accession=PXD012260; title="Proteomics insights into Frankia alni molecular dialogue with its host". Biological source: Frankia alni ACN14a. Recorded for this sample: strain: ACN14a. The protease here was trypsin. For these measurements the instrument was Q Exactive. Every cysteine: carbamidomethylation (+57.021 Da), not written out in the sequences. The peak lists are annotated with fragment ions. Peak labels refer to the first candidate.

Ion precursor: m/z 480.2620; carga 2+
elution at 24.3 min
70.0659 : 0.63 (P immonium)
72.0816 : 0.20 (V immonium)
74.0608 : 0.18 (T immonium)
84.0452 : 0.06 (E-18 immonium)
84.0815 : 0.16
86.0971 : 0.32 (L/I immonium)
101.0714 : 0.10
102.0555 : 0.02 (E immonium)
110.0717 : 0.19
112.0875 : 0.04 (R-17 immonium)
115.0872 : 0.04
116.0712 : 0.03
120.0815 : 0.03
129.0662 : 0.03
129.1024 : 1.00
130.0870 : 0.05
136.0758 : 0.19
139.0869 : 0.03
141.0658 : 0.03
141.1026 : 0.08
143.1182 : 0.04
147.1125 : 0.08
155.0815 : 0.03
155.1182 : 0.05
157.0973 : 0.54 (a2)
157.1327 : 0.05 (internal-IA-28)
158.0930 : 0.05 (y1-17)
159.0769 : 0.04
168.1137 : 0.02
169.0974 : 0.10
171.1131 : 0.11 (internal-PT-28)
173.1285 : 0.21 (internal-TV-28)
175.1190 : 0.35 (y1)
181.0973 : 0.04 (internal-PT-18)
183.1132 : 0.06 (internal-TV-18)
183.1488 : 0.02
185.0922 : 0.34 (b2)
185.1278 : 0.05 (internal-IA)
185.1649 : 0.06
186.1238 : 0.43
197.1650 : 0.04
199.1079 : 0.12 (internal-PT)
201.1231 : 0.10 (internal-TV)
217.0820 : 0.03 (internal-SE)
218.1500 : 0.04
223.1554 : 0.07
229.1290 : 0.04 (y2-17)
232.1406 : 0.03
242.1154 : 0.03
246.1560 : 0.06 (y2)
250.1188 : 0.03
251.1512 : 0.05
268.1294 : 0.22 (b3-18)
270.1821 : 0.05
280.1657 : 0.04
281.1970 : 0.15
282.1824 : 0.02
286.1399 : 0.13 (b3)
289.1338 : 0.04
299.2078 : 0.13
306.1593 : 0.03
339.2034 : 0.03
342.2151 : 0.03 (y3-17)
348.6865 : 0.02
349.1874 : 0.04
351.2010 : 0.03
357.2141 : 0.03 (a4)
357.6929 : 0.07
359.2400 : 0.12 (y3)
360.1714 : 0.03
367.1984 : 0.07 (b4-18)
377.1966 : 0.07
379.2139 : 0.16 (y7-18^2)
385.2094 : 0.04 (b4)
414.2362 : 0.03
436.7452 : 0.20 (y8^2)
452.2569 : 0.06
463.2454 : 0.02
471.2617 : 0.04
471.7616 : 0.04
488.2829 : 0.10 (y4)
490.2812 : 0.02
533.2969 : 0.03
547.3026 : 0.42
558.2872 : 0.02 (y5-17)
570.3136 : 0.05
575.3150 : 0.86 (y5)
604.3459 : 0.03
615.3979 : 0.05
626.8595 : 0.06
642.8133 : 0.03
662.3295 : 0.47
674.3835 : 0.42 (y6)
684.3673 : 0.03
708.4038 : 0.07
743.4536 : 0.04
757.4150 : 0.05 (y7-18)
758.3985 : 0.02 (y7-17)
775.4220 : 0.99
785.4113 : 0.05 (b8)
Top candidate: SPTVSEIAR
Conf.: secure
Other possibilities: none close
Modifications: none
Elemental formula: C40H70N12O15
Precursor mass error: +1.1 ppm
Backbone bonds with an ion: 8 of 8
From protein: SigH putative RNA polymerase sigma factor (sigH, Q0RD56)
Location: 176-184
Taxon: Frankia alni
Measured neutral mass: 958.509 Da
Likely also present: GKLDGIAMR (2+, m/z 480.77): 186.1238 (b2), 299.2078 (b3), 306.1593 (y2), 377.1966 (y3), 414.2362 (b4), 490.2812 (y4), 547.3026 (y5), 662.3295 (y6)